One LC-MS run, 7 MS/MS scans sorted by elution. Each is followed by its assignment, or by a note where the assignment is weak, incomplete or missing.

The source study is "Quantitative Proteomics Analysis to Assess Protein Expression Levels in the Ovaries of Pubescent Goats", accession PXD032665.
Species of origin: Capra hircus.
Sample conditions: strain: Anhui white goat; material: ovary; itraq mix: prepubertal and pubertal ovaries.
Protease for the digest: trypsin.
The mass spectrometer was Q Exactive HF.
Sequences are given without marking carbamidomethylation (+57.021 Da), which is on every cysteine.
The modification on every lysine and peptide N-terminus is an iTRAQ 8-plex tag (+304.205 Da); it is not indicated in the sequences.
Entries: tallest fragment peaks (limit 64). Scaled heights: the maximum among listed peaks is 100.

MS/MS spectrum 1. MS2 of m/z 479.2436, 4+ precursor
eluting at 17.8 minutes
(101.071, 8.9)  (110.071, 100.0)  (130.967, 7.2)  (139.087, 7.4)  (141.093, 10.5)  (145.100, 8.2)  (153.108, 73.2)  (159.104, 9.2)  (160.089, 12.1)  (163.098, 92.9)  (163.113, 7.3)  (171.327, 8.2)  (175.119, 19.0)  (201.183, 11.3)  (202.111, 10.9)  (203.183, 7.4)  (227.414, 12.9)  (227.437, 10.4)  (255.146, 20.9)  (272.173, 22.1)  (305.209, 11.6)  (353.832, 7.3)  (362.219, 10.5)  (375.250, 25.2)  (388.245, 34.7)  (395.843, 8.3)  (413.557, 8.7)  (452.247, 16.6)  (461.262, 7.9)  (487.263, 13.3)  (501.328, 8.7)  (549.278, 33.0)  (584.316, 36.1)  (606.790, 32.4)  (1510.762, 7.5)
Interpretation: M[+15.9949]LHDNRNEPSQPR 95%
Chemical formula: C71[13C]7H128N27[15N]O26S
Matched peaks:
101.071	imm Q
110.071	imm H
175.119	y1
255.146	y2-NH3
272.173	y2
452.247	b1
487.263	y4
549.278	y9^2
584.316	y5
606.790	y10^2

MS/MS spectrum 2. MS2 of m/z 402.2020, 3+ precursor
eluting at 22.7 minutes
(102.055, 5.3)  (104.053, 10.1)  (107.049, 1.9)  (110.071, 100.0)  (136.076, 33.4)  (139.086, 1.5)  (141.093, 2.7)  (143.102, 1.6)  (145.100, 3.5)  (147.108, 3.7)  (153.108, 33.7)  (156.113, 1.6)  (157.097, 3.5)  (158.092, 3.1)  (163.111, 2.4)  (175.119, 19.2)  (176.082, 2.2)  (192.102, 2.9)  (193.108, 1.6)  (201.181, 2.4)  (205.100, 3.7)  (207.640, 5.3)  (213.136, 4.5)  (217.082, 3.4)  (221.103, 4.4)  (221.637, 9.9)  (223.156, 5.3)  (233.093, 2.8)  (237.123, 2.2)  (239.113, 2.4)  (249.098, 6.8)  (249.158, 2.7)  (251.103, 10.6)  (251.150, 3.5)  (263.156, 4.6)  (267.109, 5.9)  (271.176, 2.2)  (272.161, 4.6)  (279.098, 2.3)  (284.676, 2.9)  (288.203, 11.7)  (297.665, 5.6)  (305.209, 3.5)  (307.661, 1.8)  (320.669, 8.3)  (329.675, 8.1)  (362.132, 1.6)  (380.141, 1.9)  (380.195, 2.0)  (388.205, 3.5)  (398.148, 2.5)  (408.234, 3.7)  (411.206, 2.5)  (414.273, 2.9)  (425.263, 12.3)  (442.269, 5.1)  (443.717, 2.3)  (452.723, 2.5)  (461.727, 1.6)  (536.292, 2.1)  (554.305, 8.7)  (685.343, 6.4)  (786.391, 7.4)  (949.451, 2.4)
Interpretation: unknown
Part of the spectrum fits: HTNYTMEHIR (4+), giving y1 175.119, y2 288.203, y3 425.263, y4 554.305, y5 685.343, y6 786.391, y7 949.451

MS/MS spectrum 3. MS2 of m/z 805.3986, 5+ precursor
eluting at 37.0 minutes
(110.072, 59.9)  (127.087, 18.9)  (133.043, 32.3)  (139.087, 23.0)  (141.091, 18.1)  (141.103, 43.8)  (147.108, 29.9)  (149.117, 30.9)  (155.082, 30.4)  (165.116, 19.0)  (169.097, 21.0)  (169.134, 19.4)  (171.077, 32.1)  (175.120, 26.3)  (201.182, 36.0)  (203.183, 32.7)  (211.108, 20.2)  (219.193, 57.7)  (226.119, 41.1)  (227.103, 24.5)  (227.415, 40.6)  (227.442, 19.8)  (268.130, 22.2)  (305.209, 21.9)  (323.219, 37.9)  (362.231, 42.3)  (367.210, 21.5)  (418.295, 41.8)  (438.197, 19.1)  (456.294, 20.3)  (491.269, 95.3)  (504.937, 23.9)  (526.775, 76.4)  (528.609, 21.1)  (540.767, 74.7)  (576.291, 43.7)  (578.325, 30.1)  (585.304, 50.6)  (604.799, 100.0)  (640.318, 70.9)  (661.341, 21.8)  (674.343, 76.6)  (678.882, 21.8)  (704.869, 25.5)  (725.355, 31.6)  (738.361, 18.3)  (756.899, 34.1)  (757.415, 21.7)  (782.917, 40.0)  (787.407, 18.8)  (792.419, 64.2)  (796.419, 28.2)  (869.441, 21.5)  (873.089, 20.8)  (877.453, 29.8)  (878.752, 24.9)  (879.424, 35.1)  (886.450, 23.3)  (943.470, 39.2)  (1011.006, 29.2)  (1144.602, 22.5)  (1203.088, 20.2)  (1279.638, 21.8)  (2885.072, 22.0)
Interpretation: unknown

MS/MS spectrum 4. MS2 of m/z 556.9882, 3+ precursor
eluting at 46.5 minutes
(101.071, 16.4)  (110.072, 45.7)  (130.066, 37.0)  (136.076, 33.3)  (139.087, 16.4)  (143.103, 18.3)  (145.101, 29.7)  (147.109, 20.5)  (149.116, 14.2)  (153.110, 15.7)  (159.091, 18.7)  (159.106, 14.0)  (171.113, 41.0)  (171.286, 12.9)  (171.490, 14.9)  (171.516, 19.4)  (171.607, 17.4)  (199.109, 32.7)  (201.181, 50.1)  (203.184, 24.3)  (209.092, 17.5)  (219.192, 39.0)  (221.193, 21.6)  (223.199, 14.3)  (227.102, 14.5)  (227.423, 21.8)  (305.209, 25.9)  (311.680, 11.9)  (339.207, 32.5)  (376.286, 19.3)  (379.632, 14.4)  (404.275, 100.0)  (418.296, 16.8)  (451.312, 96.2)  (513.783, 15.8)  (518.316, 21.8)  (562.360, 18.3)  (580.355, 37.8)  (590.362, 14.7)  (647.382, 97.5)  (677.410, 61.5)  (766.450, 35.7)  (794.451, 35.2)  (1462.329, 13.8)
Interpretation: VWGFPTPEK 95%
Chemical formula: C66[13C]14H121N17[15N]2O19
Matched peaks:
159.091	imm W
209.092	internal PE-H2O
227.102	internal PE
305.209	intact tag
339.207	y3^2
376.286	a1
404.275	b1
451.312	y1
562.360	a2
580.355	y2
590.362	b2
647.382	b3
677.410	y3
766.450	a4
794.451	b4

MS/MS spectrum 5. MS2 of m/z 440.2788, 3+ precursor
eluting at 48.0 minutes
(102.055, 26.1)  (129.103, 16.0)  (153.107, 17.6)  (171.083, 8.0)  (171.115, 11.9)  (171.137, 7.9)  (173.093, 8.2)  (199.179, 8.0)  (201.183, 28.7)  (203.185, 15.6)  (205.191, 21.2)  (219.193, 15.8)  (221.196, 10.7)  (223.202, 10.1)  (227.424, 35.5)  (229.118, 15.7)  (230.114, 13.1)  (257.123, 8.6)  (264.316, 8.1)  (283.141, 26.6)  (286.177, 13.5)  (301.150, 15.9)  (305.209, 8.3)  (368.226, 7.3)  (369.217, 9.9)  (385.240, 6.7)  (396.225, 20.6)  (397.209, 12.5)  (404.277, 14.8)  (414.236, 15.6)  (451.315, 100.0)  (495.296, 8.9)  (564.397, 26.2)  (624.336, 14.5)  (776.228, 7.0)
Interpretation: no reliable match

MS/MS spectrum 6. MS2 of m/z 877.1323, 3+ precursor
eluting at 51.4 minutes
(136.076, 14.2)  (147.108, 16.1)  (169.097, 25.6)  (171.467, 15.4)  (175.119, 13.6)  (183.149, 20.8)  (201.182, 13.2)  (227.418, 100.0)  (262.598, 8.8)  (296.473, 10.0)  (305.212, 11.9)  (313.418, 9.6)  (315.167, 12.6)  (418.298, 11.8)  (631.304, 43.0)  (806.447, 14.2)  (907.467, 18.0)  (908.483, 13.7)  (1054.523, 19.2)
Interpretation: unidentified

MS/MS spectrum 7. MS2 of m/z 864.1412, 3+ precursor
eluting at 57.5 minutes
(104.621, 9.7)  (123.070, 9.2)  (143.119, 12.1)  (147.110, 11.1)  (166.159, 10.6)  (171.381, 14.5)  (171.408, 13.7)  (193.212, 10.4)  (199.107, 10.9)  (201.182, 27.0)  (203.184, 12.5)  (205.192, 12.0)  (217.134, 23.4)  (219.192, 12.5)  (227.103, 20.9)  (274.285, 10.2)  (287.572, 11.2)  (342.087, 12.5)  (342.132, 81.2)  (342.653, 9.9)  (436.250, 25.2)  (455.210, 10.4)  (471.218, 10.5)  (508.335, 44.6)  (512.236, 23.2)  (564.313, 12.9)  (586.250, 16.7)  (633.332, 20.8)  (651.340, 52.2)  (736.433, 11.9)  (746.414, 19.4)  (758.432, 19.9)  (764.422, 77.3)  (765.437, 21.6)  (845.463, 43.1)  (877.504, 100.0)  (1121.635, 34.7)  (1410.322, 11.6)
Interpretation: MAGSLLPFPEDLGISSYGK 99%
Chemical formula: C104[13C]14H188N26[15N]2O34S
Matched peaks:
199.107	internal PE-CO
227.103	internal PE
436.250	b1
455.210	internal PEDL
471.218	internal PFPE
508.335	y2
564.313	b3
586.250	internal PFPED
633.332	b4-H2O
651.340	b4
736.433	a5
746.414	b5-H2O
758.432	y4
764.422	b5
845.463	y5
877.504	b6
1121.635	b8